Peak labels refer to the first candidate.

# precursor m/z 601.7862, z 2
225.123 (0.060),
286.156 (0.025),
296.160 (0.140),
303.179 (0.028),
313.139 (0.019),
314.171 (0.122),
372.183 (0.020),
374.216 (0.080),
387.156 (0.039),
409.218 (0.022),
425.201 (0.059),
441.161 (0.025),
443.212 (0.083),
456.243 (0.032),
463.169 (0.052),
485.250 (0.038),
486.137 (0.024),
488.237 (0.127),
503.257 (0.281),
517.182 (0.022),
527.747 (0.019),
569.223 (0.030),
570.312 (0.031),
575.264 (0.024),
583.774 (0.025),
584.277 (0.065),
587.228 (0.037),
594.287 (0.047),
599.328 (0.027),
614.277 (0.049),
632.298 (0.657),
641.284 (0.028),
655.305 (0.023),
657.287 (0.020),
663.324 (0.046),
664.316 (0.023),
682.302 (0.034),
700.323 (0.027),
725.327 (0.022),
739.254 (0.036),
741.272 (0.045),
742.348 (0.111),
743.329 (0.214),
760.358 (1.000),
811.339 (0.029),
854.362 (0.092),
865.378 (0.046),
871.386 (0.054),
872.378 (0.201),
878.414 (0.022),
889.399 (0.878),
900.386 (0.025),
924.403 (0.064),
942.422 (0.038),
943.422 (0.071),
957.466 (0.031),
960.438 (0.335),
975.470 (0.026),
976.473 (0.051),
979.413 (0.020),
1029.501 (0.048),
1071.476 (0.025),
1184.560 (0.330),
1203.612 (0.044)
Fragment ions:
mz,ion
303.179,y_2
374.216,y_3
503.257,y_4
632.298,y_5
760.358,y_6
889.399,y_7
960.438,y_8
314.171,b_3
443.212,b_4
700.323,b_6
900.386,b_8
286.156,y_2-NH3
485.250,y_4-H2O
742.348,y_6-H2O
743.329,y_6-NH3
871.386,y_7-H2O
872.378,y_7-NH3
942.422,y_8-H2O
943.422,y_8-NH3
225.123,b_2-H2O
296.160,b_3-H2O
425.201,b_4-H2O
682.302,b_6-H2O
811.339,b_7-H2O
Top candidate: (fo)-ITAEQEEAQR
Posterior probability: 80%
Close rivals: IT(fo)AEQEEAQR (5%)
The fragments leave the site open.
Observed mass: 1201.558 Da

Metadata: Material from Mus musculus was analysed. Camk2a+ excitatory neurons in mice were labelled in vivo with a cell-type-specific BONCAT tool (mutant PheRS expressed under Camk2a-Cre), brain regions were dissected, and labelled nascent proteins were enriched and analysed by LC-MS. These runs compare cortex from a BONCAT transgenic mouse with a wild-type background control to identify labelled neuronal proteins. Conditions of this sample: extract: BONCAT-labelled protein enrichment (DBCO beads). Cleaved with trypsin. Acquisition instrument: timsTOF Pro.